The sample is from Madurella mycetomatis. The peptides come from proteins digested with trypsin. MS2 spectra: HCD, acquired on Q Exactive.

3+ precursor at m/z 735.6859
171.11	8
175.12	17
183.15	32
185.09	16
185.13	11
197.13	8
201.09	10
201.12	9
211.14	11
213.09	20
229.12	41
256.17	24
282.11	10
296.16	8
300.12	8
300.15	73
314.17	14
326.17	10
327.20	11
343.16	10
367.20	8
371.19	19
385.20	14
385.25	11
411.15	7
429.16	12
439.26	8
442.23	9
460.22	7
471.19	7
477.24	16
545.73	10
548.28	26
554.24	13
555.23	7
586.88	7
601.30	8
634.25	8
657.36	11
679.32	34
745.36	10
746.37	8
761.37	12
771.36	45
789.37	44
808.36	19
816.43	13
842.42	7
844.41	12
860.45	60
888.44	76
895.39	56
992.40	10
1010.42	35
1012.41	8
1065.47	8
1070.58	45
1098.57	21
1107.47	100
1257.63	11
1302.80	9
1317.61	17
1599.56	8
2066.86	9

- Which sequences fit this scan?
  SDRELSTVPLPDSEMASNTR [99%]

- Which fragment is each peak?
  y1 at 175.12, int. PL-CO at 183.15, int. PD-CO at 185.09, int. VP at 197.13, int. LS at 201.12, int. PL at 211.14, int. PD at 213.09, int. LPD at 326.17, int. PDSE at 429.16, y4-NH3 at 460.22, b4-NH3 at 471.19, y4 at 477.24, y5 at 548.28, y10 2+ at 554.24, b5 at 601.30, y6 at 679.32, b7-H2O at 771.36, b7 at 789.37, y7 at 808.36, a8 at 860.45, b8 at 888.44, y8 at 895.39, y9-H2O at 992.40, y9 at 1010.42, a10 at 1070.58, b10 at 1098.57, y10 at 1107.47, y12 at 1317.61

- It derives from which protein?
  cystathionine gamma-synthase (MMYC01_207316, A0A175VTV4), residues 262 to 281.

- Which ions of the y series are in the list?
  y1, y4, y5, y6, y7, y8, y9, y10 and y12.

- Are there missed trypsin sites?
  Yes; the enzyme missed 1, after R3.

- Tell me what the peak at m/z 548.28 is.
  Peak m/z 548.28 -> y5: the last 5 residues (ASNTR), charge 1+.